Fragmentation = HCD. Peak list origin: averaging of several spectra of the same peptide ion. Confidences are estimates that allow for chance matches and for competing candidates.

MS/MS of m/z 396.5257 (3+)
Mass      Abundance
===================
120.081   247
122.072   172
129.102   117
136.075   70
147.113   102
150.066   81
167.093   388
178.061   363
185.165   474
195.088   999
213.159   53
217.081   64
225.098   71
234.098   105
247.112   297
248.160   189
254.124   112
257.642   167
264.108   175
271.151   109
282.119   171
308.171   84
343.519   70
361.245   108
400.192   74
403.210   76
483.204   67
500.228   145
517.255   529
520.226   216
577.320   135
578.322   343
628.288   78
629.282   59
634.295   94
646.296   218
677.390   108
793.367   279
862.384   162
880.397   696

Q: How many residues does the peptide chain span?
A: Number of residues: 10.

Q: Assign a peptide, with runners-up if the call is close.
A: IGHSFENRPM
Confidence: 99%

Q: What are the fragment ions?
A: 880.397 y7; 517.255 y4; 247.112 y2; 793.367 y6; 120.081 F immonium; 646.296 y5; 264.108 internal GHS-H2O; 282.119 internal GHS; 862.384 y7-H2O; 500.228 y4-NH3; 308.171 b3; 628.288 y5-H2O; 403.210 y3; 400.192 internal ENR; 629.282 y5-H2O isotope

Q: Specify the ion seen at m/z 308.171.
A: m/z 308.171 is due to b3, that is, the first 3 residues (IGH), charge 1+.

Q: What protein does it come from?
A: Carboxypeptidase A4 (CPA4, Q9UI42), residues 149 to 158.